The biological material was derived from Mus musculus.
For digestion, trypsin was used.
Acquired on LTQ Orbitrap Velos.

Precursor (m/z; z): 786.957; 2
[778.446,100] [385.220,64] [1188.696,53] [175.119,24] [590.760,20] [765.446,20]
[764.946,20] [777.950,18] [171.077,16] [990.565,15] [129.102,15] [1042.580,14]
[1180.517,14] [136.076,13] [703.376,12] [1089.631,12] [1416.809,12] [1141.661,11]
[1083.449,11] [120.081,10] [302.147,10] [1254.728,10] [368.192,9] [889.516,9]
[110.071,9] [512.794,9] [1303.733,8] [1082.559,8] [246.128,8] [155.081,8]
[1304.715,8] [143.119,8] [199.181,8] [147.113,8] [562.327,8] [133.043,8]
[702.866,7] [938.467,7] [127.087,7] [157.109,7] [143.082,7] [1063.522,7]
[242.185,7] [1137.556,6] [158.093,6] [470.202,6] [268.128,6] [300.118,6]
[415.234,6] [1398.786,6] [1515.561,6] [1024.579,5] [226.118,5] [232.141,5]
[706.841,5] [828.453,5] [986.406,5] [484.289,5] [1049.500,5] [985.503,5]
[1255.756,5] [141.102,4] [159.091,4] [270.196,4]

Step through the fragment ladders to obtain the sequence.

Precursor record: m/z 786.957 | charge 2+ | neutral mass 1571.899 Da.

y ions: C-terminus first, starting mass water plus a proton (19.018):
y1 175.119: +156.101 = R
y2 232.141: +57.022 = G
y(n) 889.516: +657.375 = a gap, left open
y(n) 990.565: +101.049 = T
y(n) 1089.631: +99.066 = V
y(n) 1188.696: +99.065 = V
y(n) 1303.733: +115.037 = D
y(n) 1416.809: +113.076 = L/I
Intact peptide (MH+) less the final y ion: 156.10 = R

b series, reading in from the N-terminus, initial value a proton (1.007):
b2 270.196: +269.189 = a gap consistent with L/I + R
b3 385.220: +115.024 = D
b4 484.289: +99.069 = V
b(n) 828.453: +344.164 = a gap, left open
b(n) 1042.580: +214.127 = a gap consistent with L/I + T
b(n) 1141.661: +99.081 = V
b(n) 1254.728: +113.067 = L/I
b(n) 1398.786: +144.058 = a gap consistent with G + S
The whole peptide (MH+ - H2O) lies 156.11 above the last b ion, matching R

Given the precursor mass, the b ion at 828.453 and the y ion at 889.516 break bonds that are 144.05 apart: a gap consistent with G + S
Given the precursor mass, the b ion at 1254.728 and the y ion at 232.141 break bonds that are 87.04 apart: S

The steps fix RLDVVT[144.05 Da][214.127 Da]VLSGR, where a mass stands for residues that they leave open. L = Leu or Ile.

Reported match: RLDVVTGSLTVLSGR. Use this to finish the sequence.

Gap 144.05 -> GS (144.053)
Gap 214.127 -> LT (214.132)
Calculated mass 1571.900 Da; observed 1571.899 Da.

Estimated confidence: firm
Peak annotations:
778.446: precursor-NH3++
385.220: b3
1188.696: y12
175.119: y1
777.950: precursor-H2O++
990.565: y10
1042.580: b10
1089.631: y11
1416.809: y14
1141.661: b11
302.147: y3-NH3
1254.728: b12
368.192: b3-NH3
889.516: y9
512.794: b10-H2O++
1303.733: y13
562.327: b11-H2O++
157.109: y1-H2O
158.093: y1-NH3
415.234: y4-NH3
1398.786: b14
1024.579: b10-H2O
232.141: y2
828.453: b8
484.289: b4
270.196: b2